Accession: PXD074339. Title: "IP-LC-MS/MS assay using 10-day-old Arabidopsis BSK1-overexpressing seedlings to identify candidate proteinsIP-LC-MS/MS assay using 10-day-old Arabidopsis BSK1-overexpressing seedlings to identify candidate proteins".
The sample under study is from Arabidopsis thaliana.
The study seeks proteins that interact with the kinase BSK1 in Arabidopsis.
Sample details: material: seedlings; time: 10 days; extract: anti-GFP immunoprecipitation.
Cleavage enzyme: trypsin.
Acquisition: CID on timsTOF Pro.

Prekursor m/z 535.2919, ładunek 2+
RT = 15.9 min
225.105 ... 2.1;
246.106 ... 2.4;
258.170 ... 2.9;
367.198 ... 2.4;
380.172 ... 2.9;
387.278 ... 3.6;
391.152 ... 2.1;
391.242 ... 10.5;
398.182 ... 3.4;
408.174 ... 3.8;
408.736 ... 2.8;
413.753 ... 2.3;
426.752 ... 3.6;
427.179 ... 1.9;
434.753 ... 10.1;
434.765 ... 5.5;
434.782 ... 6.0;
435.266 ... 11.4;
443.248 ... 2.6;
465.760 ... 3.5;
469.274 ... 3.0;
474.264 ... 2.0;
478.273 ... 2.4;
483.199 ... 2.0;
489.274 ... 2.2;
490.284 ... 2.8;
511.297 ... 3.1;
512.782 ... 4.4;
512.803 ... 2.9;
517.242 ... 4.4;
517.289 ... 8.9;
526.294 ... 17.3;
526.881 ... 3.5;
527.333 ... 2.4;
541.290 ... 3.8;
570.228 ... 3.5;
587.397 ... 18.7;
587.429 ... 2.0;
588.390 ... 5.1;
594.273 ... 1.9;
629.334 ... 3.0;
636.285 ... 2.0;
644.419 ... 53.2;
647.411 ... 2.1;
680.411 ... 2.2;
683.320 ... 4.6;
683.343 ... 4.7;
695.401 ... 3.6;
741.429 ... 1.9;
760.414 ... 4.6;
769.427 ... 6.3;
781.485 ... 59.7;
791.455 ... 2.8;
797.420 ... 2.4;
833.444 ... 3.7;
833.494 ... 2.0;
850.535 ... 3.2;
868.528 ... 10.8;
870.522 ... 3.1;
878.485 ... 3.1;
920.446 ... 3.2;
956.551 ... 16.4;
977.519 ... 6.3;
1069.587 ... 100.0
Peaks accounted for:
- y3 +LVR, 387.278
- y5 +SL, 587.397
- y6 +G, 644.419
- y7 +H, 781.485
- y7++, 391.242
- y8++ +S, 434.753
- y9++ +S, 478.273
- b5, 483.199
- b6 +S, 570.228
- b7 +L, 683.320
- y9-H2O++, 469.274
- b4-H2O, 408.174
- parent-H2O++, 526.294
- parent, 1069.587
Proposed peptide: (+57.02)-GSSHGSLLVR, 0.75; alternatively anything else, 0.25
Precursor neutral mass: 1068.569 Da